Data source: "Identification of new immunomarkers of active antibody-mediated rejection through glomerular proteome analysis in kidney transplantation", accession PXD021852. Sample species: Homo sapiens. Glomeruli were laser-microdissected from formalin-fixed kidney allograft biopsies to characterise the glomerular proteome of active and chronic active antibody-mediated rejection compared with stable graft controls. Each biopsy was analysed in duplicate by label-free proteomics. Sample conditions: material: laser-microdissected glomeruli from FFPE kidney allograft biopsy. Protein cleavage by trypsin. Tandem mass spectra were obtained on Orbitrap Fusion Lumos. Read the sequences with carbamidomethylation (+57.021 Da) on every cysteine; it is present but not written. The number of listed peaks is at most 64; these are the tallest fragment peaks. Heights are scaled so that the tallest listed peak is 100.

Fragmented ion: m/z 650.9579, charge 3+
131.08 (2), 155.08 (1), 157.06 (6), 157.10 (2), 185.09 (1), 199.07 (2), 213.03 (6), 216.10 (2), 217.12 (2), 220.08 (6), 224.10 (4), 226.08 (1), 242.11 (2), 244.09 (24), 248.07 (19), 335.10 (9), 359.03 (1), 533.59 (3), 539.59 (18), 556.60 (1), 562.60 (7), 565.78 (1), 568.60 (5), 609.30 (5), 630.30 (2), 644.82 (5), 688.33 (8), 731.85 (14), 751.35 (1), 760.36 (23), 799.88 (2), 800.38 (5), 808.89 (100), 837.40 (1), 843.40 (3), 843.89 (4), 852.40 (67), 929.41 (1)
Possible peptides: {"SCSPGSSASAICRPTCPR": "very high"}
Modifications: only the fixed ones
Precursor mass error: +0.7 ppm
Share of listed intensity explained: 84%
Bonds covered: 9 of 17
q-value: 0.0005
Species: Homo sapiens
Stretches of unproven order: S1-C2, A10-R13, P14-R18
Annotation: [(630.30, "y5"), (565.78, "y9 2+"), (609.30, "y10 2+"), (644.82, "y11 2+"), (688.33, "y12 2+"), (731.85, "y13 2+"), (760.36, "y14 2+"), (808.89, "y15 2+"), (539.59, "y15 3+"), (852.40, "y16 2+"), (568.60, "y16 3+"), (248.07, "b2"), (335.10, "b3"), (929.41, "y7-NH3"), (751.35, "y14-H2O 2+"), (799.88, "y15-H2O 2+"), (800.38, "y15-NH3 2+"), (843.40, "y16-H2O 2+"), (843.89, "y16-NH3 2+"), (220.08, "a2"), (155.08, "int(PG)"), (157.10, "int(SP-CO)"), (185.09, "int(SP)"), (224.10, "int(SPG-H2O)"), (242.11, "int(SPG)")]